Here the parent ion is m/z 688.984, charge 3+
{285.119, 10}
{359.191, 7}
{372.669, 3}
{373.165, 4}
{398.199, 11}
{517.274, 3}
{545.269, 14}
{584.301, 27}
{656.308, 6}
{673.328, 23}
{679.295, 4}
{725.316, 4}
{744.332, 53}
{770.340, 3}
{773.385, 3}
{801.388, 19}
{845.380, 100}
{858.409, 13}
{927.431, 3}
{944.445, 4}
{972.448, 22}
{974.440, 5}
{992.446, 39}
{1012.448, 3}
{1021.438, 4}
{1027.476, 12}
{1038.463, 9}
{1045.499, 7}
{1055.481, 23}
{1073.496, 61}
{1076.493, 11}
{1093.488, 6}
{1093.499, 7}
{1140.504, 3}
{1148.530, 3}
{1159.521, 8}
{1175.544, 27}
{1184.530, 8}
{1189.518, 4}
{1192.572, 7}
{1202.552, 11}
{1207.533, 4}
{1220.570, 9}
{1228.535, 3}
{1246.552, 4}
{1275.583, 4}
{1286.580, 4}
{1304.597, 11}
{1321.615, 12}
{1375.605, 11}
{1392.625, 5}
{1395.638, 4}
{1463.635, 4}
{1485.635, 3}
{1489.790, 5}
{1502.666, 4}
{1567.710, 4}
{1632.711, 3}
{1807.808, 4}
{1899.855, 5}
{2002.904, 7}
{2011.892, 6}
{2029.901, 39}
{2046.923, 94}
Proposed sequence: KETWQQGNTFTC[Carbamidomethyl]SVLHE, probability 99%
Modifications: carbamidomethylation on C12; Calculated monoisotopic mass: 2063.9371 Da; Cleavages seen: 13 of 16
What each peak is:
| m/z | ion |
|---|---|
| 285.12 | y2+ |
| 398.20 | y3+ |
| 584.30 | y5+ |
| 744.33 | y6+ |
| 372.67 | y6++ |
| 845.38 | y7+ |
| 992.45 | y8+ |
| 1093.50 | y9+ |
| 1207.53 | y10+ |
| 1392.63 | y12+ |
| 1807.81 | y15+ |
| 359.19 | b3+ |
| 545.27 | b4+ |
| 673.33 | b5+ |
| 801.39 | b6+ |
| 858.41 | b7+ |
| 972.45 | b8+ |
| 1073.50 | b9+ |
| 1220.57 | b10+ |
| 1321.62 | b11+ |
| 974.44 | y8-H2O+ |
| 1189.52 | y10-H2O+ |
| 1246.55 | y11-H2O+ |
| 1502.67 | y13-H2O+ |
| 656.31 | b5-NH3+ |
| 1055.48 | b9-H2O+ |
| 1202.55 | b10-H2O+ |
| 1304.60 | b11-NH3+ |
| 1463.64 | b12-H2O+ |
| 1899.86 | b16-H2O+ |
| 517.27 | a4+ |
| 1045.50 | a9+ |
| 1192.57 | a10+ |

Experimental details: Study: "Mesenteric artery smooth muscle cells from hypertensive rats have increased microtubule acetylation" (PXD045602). Source species: Rattus norvegicus. Sample details: material: mesenteric artery; extract: anti-acetylated tubulin immunoprecipitation, trypsin and Glu-C digest. The proteins were cleaved with trypsin. The data come from timsTOF Pro. Processing: isotope clusters collapsed and converted to charge 1; other peaks left as measured.